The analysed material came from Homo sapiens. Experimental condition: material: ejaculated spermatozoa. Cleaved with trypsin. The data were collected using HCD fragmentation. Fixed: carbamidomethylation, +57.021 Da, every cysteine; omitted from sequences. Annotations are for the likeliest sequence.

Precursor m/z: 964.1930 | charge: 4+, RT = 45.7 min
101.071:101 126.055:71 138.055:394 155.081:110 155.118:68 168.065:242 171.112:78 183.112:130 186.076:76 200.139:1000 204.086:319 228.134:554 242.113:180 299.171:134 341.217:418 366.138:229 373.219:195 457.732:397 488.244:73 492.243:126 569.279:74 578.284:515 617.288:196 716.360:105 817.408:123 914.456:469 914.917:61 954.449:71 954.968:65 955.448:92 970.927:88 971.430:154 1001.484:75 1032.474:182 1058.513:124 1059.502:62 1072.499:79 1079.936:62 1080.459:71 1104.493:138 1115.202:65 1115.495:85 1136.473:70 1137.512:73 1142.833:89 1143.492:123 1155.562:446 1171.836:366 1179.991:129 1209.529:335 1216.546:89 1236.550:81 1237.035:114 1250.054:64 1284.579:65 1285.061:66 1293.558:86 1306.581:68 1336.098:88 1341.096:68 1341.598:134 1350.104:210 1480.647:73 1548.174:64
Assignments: 373.219 (y(3)) | 488.244 (y(4)) | 617.288 (y(5)) | 716.360 (y(6)) | 817.408 (y(7)) | 914.456 (y(8)) | 457.732 (y(8) 2+) | 1001.484 (y(9)) | 1058.513 (y(10)) | 1155.562 (y(11)) | 578.284 (y(11) 2+) | 1032.474 (y(28) 3+) | 1104.493 (y(30) 3+) | 1142.833 (y(31) 3+) | 1171.836 (y(32) 3+) | 1209.529 (y(33) 3+) | 228.134 (b(2)) | 341.217 (b(3)) | 1250.054 (b(22) 2+) | 1293.558 (b(23) 2+) | 1350.104 (b(24) 2+) | 492.243 (y(9)-H2O 2+) | 569.279 (y(11)-H2O 2+) | 1285.061 (b(23)-NH3 2+) | 1341.096 (b(24)-H2O 2+) | 1341.598 (b(24)-NH3 2+) | 200.139 (a(2)) | 155.081 (internal-PG) | 242.113 (internal-PSG)
Interpretation: NLLSDSEPSGEEKEHEERTESDSLPGSPTVEDTPR - 0.90
Modifications: none
Calculated monoisotopic mass: 3852.7410 Da
Share of listed intensity explained: 64%
From protein: Protein FAM170A (FAM170A, A1A519)
Protein positions: 180-214
Taxon: Homo sapiens
Measured neutral mass: 3852.743 Da
Order taken from the database: N1-L2, S6-E7, P8-D22, T33-R35